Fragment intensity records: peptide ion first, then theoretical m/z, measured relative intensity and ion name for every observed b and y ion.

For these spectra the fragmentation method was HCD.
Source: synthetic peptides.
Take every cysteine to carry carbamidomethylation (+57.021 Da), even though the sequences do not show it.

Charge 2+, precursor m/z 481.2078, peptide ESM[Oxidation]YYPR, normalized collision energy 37
```
175.119; 34.4 (y1)
217.082; 1.7 (b2)
272.172; 100.0 (y2)
299.653; 0.2 (y4^2)
364.117; 2.2 (b3)
373.171; 0.8 (y5^2)
416.687; 0.5 (y6^2)
435.235; 43.9 (y3)
598.298; 64.9 (y4)
745.334; 2.4 (y5)
832.366; 0.7 (y6)
```

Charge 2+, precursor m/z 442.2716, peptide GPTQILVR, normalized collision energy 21
```
155.081; 41.9 (b2)
175.119; 36.5 (y1)
256.129; 34.5 (b3)
274.187; 38.7 (y2)
314.711; 6.0 (y5^2)
365.235; 22.8 (y6^2)
384.188; 25.0 (b4)
387.271; 77.1 (y3)
413.761; 43.3 (y7^2)
497.272; 21.2 (b5)
500.355; 100.0 (y4)
610.356; 13.6 (b6)
628.414; 68.3 (y5)
709.424; 10.9 (b7)
729.462; 82.3 (y6)
```

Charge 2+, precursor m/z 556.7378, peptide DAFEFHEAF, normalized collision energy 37
```
166.086; 100.0 (y1)
187.071; 67.4 (b2)
237.123; 8.1 (y2)
334.140; 11.1 (b3)
463.182; 5.7 (b4)
503.225; 55.7 (y4)
610.251; 3.1 (b5)
650.293; 27.8 (y5)
747.310; 9.0 (b6)
779.336; 21.9 (y6)
876.352; 11.8 (b7)
926.404; 12.5 (y7)
```